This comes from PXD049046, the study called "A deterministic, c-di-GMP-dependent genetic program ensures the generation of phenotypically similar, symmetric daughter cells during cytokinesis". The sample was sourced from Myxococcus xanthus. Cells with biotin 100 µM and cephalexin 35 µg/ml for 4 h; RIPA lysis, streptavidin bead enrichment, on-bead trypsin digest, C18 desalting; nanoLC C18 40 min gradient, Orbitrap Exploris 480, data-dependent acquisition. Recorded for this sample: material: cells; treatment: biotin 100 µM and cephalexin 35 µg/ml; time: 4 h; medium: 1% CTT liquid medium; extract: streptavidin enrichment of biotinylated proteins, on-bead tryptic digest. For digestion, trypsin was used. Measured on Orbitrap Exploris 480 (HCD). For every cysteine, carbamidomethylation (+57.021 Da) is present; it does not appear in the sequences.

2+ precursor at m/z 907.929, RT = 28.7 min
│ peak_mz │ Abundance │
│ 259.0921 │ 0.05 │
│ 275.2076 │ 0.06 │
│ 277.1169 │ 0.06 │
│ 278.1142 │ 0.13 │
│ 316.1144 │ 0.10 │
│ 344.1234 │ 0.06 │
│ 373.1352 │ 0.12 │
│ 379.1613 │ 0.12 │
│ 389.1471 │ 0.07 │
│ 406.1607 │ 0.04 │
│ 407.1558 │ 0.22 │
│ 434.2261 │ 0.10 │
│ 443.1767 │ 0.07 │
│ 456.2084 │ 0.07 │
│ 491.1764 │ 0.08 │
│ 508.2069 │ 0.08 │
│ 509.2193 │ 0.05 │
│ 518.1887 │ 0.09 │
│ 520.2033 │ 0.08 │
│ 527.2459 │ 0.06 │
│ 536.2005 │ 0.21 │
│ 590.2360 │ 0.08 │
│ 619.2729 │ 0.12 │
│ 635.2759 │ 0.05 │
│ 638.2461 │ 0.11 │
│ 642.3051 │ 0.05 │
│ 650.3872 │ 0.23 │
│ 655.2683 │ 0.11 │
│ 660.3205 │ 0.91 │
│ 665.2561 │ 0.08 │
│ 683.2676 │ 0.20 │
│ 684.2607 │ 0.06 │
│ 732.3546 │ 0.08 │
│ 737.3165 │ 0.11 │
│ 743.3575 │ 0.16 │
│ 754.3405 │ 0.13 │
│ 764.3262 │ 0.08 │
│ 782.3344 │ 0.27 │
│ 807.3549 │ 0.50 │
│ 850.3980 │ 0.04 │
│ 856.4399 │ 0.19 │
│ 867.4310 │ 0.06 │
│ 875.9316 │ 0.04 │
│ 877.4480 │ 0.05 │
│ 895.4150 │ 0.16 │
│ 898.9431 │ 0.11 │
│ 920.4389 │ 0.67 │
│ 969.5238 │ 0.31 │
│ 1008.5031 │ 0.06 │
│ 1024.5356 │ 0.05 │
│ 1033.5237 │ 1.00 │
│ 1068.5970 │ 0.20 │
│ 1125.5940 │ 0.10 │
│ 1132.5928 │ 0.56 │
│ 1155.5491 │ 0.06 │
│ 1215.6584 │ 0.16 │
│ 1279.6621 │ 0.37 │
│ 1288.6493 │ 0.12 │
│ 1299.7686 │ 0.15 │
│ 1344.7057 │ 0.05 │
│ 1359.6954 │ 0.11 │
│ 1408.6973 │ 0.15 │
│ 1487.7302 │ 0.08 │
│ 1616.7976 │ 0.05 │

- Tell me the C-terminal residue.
  It is lysine (K).

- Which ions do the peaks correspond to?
  434.2261 [y_4], 660.3205 [y_6 +PE], 807.3549 [y_7 +M[Oxidation]], 920.4389 [y_8 +I], 1033.5237 [y_9 +I], 1132.5928 [y_10 +V], 1279.6621 [y_11 +F], 1408.6973 [y_12 +E], 278.1142 [b_3 +YGG], 407.1558 [b_4 +E], 536.2005 [b_5 +E], 683.2676 [b_6 +F], 782.3344 [b_7 +V], 895.4150 [b_8 +I], 1008.5031 [b_9 +I], 1155.5491 [b_10 +M[Oxidation]], 642.3051 [y_6-H2O], 743.3575 [y_7-CH4SO], 856.4399 [y_8-CH4SO], 969.5238 [y_9-CH4SO], 1068.5970 [y_10-CH4SO], 1215.6584 [y_11-CH4SO], 1344.7057 [y_12-CH4SO], 389.1471 [b_4-H2O], 518.1887 [b_5-H2O], 665.2561 [b_6-H2O], 764.3262 [b_7-H2O], 379.1613 [a_4], 508.2069 [a_5], 655.2683 [a_6], 754.3405 [a_7], 867.4310 [a_8], 875.9316 [prec-CH4SO++], 259.0921 [internal EE], 277.1169 [internal EF], 316.1144 [internal GEE], 373.1352 [internal GGEE], 406.1607 [internal EEF], 443.1767 [internal PETD]

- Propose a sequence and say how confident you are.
  YGGEEFVIIM[Oxidation]PETDAK
Confidence: near certain, 99%